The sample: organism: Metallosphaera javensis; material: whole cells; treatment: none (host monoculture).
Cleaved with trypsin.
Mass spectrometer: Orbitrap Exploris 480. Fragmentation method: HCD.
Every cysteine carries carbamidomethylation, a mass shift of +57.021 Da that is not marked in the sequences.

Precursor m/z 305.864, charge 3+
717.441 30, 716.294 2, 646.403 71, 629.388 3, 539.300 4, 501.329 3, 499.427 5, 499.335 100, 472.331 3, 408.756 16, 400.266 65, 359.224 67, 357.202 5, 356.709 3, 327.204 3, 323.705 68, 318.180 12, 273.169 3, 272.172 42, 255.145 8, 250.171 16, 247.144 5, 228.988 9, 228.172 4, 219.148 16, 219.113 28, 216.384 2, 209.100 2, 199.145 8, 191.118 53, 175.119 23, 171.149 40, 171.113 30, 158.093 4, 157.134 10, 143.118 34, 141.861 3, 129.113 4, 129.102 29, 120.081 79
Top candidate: VVAFVKPR (confidence 0.99)
Modifications: none
Molecular formula: C44H74N12O9
Matched intensity: 90%
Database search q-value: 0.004
Neutral mass: 914.570 Da
What each peak is: {"120.081": "Imm-F", "129.113": "Imm-R", "143.118": "VA-CO internal", "158.093": "y1-NH3", "171.113": "VA internal", "171.149": "a2", "175.119": "y1", "191.118": "AF-CO internal", "199.145": "b2", "219.113": "AF internal", "219.148": "FV-CO internal", "228.172": "VK internal", "247.144": "FV internal", "250.171": "y4++", "255.145": "y2-NH3", "272.172": "y2", "318.180": "VAF internal", "323.705": "y5++", "359.224": "y6++", "400.266": "y3", "408.756": "y7++", "499.335": "y4", "646.403": "y5", "717.441": "y6"}